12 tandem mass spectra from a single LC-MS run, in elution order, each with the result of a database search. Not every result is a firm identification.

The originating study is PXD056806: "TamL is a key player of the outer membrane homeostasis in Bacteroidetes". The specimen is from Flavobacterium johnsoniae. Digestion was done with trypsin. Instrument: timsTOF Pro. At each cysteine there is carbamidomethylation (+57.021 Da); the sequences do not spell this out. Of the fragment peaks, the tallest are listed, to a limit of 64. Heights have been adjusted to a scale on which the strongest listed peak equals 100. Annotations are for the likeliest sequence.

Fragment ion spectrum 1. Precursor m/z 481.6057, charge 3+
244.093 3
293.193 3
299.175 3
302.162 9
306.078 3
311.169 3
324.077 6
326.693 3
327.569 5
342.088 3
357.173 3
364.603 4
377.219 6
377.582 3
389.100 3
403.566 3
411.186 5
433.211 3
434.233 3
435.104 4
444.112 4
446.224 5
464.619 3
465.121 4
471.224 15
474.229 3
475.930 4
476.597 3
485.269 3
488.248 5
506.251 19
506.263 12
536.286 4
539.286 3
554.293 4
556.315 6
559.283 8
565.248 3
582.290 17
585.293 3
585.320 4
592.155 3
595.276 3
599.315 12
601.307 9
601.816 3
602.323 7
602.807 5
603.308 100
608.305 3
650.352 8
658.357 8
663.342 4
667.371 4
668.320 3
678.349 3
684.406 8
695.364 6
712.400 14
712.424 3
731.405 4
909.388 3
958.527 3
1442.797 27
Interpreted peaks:
| m/z | ion |
|---|---|
| 244.09 | NE internal |
| 302.16 | y5(2+) |
| 377.22 | y3 |
| 475.93 | precursor-NH3(3+) |
| 485.27 | b4 |
| 488.25 | y4-H2O |
| 506.25 | y4 |
| 582.29 | b5-NH3 |
| 585.29 | y5-H2O |
| 599.32 | b5 |
| 601.31 | y10(2+) |
| 603.31 | y5 |
| 684.41 | a6 |
| 695.36 | b6-NH3 |
| 712.40 | b6 |
| 731.41 | y6 |
| 958.53 | y8 |
| 1442.80 | precursor |
What it could be: {"KLNENLKPETTR": 0.99}
Modifications: none

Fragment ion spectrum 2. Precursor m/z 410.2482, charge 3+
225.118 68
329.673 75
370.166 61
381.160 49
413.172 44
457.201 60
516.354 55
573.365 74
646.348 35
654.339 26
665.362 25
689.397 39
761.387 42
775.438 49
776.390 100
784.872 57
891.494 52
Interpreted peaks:
| m/z | ion |
|---|---|
| 516.35 | y4 |
| 573.37 | y5 |
| 775.44 | y7 |
What it could be: {"ILLNSDGKIQK": 0.90}
Modifications: none
Protein's organism: Flavobacterium johnsoniae

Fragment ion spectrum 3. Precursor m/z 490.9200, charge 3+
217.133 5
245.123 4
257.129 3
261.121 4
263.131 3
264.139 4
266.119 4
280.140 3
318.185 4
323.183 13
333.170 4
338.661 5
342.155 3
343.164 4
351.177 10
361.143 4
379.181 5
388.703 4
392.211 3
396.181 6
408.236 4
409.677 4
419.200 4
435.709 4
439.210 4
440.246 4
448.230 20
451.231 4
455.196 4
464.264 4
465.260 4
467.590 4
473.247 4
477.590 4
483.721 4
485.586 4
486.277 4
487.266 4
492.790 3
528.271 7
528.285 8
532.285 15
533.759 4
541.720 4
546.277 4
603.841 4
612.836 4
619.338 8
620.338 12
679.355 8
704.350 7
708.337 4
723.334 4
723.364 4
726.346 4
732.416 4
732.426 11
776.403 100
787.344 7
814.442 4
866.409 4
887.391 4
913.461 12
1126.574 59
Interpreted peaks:
| m/z | ion |
|---|---|
| 280.14 | AAH internal |
| 351.18 | AAAH internal |
| 388.70 | y8(2+) |
| 448.23 | y9-H2O(2+) |
| 528.27 | y11(2+) |
| 532.29 | y6 |
| 620.34 | y13(2+) |
| 679.36 | y7 |
| 776.40 | y8 |
| 913.46 | y9 |
| 1126.57 | y12 |
What it could be: {"GSSLAAAHPFAATGGR": 0.90}
Modifications: none
Protein's organism: Flavobacterium johnsoniae

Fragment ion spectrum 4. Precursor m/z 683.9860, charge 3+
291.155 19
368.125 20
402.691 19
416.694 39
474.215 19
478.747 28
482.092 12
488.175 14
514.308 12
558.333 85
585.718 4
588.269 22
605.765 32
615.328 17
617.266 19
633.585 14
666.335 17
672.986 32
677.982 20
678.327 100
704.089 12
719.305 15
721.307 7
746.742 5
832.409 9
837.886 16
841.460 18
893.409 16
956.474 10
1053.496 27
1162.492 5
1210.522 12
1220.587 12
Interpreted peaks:
| m/z | ion |
|---|---|
| 416.69 | b8(2+) |
| 478.75 | y9(2+) |
| 558.33 | y5 |
| 666.34 | y12(2+) |
| 677.98 | precursor-H2O(3+) |
| 678.33 | precursor-NH3(3+) |
| 719.31 | b7 |
| 841.46 | y8 |
| 956.47 | y9 |
| 1053.50 | y10-H2O |
What it could be: {"CGGHLGHIFDDGPEPTGKR": 0.90}
Modifications: only the fixed ones

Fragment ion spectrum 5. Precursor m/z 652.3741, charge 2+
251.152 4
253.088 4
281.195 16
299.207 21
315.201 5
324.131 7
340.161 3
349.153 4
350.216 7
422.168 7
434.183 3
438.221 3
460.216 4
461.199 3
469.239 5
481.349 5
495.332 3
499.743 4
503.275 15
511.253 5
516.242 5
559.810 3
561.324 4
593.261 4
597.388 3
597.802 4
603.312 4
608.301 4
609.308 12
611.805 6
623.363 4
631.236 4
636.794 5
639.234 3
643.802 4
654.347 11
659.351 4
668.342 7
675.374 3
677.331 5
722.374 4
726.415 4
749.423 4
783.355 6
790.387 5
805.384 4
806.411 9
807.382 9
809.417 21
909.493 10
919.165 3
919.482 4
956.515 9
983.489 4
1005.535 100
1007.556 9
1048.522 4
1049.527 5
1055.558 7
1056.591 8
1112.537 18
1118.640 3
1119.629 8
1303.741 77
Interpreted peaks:
| m/z | ion |
|---|---|
| 281.20 | b3-H2O |
| 299.21 | b3 |
| 349.15 | NSF internal |
| 495.33 | b5 |
| 503.28 | y9(2+) |
| 559.81 | y10(2+) |
| 609.31 | y5 |
| 722.37 | y6 |
| 809.42 | y7 |
| 1005.54 | y9 |
| 1118.64 | y10 |
| 1303.74 | precursor |
What it could be: {"GKLPVSINNSFK": 0.90}
Modifications: none
Protein's organism: Flavobacterium johnsoniae

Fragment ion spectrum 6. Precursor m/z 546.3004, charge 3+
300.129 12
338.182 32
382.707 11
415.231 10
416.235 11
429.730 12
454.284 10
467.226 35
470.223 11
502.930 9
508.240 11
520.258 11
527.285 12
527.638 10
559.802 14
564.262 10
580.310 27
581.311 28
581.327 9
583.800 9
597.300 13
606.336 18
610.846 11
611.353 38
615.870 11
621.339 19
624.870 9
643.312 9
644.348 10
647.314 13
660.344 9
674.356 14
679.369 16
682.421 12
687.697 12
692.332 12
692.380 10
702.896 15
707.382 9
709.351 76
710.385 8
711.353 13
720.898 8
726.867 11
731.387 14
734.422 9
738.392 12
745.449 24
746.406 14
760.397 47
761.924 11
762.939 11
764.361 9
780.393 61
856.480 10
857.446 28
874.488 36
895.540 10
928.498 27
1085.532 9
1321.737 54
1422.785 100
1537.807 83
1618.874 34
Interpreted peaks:
| m/z | ion |
|---|---|
| 564.26 | b5 |
| 610.85 | y11(2+) |
| 702.90 | y13-H2O(2+) |
| 745.45 | y7 |
| 760.40 | y14-H2O(2+) |
| 856.48 | y8-H2O |
| 874.49 | y8 |
| 1321.74 | y12 |
| 1422.79 | y13 |
| 1537.81 | y14 |
What it could be: {"VDTTFAKEGLDSIIK": 0.99}
Modifications: none
Protein's organism: Flavobacterium johnsoniae
Probable co-eluting peptide: LTSHLSAFAELEYR, 3+, precursor 546.28. Ions: y2 338.18, y3 467.23, y4 580.31, y5 709.35, b7 710.39, y6 780.39, b8 857.45, y9 1085.53

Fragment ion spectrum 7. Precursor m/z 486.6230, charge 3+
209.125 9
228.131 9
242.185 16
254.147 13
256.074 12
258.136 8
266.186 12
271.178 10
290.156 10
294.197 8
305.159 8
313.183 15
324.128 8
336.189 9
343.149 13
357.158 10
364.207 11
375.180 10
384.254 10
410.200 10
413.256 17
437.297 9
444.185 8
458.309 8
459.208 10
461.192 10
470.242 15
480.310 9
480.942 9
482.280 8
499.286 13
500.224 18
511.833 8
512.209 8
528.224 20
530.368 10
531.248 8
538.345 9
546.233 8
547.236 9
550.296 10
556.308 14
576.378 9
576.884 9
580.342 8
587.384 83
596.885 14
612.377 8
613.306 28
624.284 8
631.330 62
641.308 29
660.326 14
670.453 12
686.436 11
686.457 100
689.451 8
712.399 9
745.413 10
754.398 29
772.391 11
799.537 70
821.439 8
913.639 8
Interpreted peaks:
| m/z | ion |
|---|---|
| 242.19 | y2-H2O |
| 294.20 | y5(2+) |
| 480.94 | precursor-NH3(3+) |
| 587.38 | y5 |
| 686.46 | y6 |
| 754.40 | b8-H2O |
| 772.39 | b8 |
What it could be: {"DLGTASRAVKQAIK": 0.60}

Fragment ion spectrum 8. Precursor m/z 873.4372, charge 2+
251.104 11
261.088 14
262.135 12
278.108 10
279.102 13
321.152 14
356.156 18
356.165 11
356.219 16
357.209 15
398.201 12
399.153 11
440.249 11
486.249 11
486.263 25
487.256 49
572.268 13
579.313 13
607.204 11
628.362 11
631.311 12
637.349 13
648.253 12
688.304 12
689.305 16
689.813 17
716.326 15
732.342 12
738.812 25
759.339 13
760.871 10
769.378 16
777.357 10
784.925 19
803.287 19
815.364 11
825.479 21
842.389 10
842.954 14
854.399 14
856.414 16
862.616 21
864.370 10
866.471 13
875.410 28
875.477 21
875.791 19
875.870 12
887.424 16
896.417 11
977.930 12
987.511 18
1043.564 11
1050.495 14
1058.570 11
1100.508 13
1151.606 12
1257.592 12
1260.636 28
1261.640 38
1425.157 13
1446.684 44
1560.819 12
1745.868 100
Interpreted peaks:
| m/z | ion |
|---|---|
| 357.21 | b4 |
| 486.25 | b5 |
| 887.42 | y8 |
| 1050.50 | y9 |
| 1260.64 | y11 |
| 1261.64 | y11 iso1 |
| 1446.68 | y13 |
| 1745.87 | precursor |
What it could be: {"SVLGEPIYSYQFGTGK": 0.90}
Modifications: none
Protein's organism: Flavobacterium johnsoniae

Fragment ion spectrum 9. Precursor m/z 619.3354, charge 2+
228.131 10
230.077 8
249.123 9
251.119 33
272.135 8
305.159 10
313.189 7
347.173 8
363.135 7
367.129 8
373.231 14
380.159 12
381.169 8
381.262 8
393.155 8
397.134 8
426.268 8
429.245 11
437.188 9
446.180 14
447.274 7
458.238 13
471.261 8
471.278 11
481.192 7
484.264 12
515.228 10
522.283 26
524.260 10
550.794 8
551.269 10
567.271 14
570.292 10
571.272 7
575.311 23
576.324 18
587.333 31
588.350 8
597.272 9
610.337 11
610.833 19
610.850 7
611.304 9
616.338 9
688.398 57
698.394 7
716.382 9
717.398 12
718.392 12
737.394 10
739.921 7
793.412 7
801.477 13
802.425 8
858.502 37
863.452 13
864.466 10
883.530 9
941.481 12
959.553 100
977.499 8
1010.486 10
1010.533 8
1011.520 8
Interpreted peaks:
| m/z | ion |
|---|---|
| 251.12 | a2 |
| 380.16 | b3 |
| 429.25 | y4-NH3 |
| 437.19 | b4 |
| 471.28 | y9-H2O(2+) |
| 575.31 | y5 |
| 610.34 | precursor-H2O(2+) |
| 610.83 | precursor-NH3(2+) |
| 688.40 | y6 |
| 801.48 | y7 |
| 858.50 | y8 |
| 959.55 | y9 |
What it could be: {"MFTGIIETLGR": 0.99}
Modifications: none

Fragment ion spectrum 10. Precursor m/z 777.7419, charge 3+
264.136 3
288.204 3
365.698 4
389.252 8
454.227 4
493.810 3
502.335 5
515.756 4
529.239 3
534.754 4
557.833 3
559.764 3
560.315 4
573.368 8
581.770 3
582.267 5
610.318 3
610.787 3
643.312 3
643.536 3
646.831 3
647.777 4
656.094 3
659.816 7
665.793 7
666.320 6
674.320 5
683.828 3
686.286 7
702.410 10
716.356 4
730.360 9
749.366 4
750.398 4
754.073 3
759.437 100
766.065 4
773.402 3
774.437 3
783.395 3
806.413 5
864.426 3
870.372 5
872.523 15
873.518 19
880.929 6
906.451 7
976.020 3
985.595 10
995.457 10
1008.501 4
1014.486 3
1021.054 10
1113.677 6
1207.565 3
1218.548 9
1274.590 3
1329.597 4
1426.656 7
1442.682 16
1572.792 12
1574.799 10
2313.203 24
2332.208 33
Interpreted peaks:
| m/z | ion |
|---|---|
| 264.14 | a2 |
| 288.20 | y2 |
| 389.25 | y3 |
| 502.34 | y4 |
| 515.76 | b10(2+) |
| 573.37 | y5 |
| 643.31 | b6-H2O |
| 702.41 | y6 |
| 730.36 | b14(2+) |
| 750.40 | y14-NH3(2+) |
| 759.44 | y7 |
| 806.41 | b16-H2O(2+) |
| 872.52 | y8 |
| 906.45 | b18-H2O(2+) |
| 985.60 | y9 |
| 1113.68 | y10 |
| 1218.55 | b12 |
| 1329.60 | b13-NH3 |
| 1442.68 | b14-NH3 |
| 1572.79 | b15 |
What it could be: {"QYGKPSPGTNMGQLLGEALTLR": 0.90}
Modifications: none
Protein's organism: Flavobacterium johnsoniae

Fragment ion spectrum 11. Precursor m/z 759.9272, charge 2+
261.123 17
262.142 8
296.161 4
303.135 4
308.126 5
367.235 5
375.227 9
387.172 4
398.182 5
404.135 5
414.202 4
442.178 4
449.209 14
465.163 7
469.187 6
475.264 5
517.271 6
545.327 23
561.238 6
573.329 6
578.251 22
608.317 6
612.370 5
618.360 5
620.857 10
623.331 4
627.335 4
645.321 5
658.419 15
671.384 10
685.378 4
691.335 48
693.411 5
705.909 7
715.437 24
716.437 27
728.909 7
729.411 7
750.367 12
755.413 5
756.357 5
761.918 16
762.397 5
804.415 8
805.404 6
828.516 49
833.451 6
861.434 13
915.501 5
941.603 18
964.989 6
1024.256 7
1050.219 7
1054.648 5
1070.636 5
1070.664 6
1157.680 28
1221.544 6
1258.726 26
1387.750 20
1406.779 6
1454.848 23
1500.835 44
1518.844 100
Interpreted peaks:
| m/z | ion |
|---|---|
| 261.12 | b2 |
| 262.14 | y2 |
| 375.23 | y3 |
| 449.21 | b4 |
| 465.16 | M(ox)TSE internal |
| 545.33 | y5 |
| 578.25 | b5 |
| 620.86 | y12-H2O(2+) |
| 627.34 | b6-CH4SO |
| 658.42 | y6 |
| 691.34 | b6 |
| 715.44 | y7 |
| 804.42 | b7 |
| 828.52 | y8 |
| 833.45 | a8 |
| 861.43 | b8 |
| 941.60 | y9 |
| 1070.64 | y10 |
| 1157.68 | y11 |
| 1258.73 | y12 |
| 1387.75 | y13-H2O |
| 1518.84 | precursor |
What it could be: {"IM(ox)TSELLGLGLLDK": 0.99}
Modifications: oxidation on M2
Protein's organism: Flavobacterium johnsoniae

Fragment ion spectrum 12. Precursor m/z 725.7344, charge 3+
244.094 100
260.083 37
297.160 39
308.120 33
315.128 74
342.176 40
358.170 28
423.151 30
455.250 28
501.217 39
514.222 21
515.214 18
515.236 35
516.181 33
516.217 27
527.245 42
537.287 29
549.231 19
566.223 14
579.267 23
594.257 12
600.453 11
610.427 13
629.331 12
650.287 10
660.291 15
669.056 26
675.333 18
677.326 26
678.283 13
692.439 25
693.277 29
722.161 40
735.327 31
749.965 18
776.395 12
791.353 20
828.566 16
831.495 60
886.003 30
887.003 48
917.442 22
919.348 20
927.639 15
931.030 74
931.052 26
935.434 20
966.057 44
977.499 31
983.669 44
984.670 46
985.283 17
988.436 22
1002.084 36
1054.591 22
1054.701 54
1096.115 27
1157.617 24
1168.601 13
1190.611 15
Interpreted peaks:
| m/z | ion |
|---|---|
| 244.09 | b3 |
| 315.13 | b4 |
| 423.15 | YGSD internal |
| 514.22 | b6 |
| 600.45 | y5 |
| 886.00 | y17-H2O(2+) |
| 919.35 | b10-NH3 |
| 966.06 | y19(2+) |
| 983.67 | y9 |
| 984.67 | y9 iso1 |
| 1054.70 | y10 |
What it could be: {"DGAAAQYGSDAIAGVINIVLKK with an M+1 precursor": 0.90}
Modifications: none